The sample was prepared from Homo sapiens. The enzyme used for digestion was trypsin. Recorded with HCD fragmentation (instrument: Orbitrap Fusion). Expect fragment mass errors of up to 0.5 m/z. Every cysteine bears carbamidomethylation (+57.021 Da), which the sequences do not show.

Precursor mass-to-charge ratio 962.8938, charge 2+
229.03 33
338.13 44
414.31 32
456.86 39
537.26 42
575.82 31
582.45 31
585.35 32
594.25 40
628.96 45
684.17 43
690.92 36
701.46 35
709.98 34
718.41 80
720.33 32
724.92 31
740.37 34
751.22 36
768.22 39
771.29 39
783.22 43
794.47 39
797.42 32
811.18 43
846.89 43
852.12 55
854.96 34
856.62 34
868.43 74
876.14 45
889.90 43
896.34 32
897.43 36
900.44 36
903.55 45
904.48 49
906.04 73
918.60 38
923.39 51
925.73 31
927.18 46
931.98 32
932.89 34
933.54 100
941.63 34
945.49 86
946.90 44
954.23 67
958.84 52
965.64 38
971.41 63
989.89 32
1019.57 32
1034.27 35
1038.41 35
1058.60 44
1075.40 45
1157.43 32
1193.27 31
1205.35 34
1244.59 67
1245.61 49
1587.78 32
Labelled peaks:
y6	740.37
y7	811.18
y8	971.41
y10	1244.59
y13	1587.78
b3	338.13
b7 or y13²⁺	794.47
y10 13C	1245.61
Putative peptide: AHEDEVLCCAFSTDDR (confident)
Modified residues: only the fixed ones; Elemental formula: C77H117N23O31S2; Error: +0.2 ppm; Intensity explained: 13%; Bond coverage: 5 of 15; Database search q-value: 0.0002; From protein: Apoptotic protease-activating factor 1 (APAF1, O14727); Protein's organism: Homo sapiens; Measured neutral mass: 1923.773 Da; Residues the ladder does not order: A1-E3, D4-V6, L7-C8, F11-R16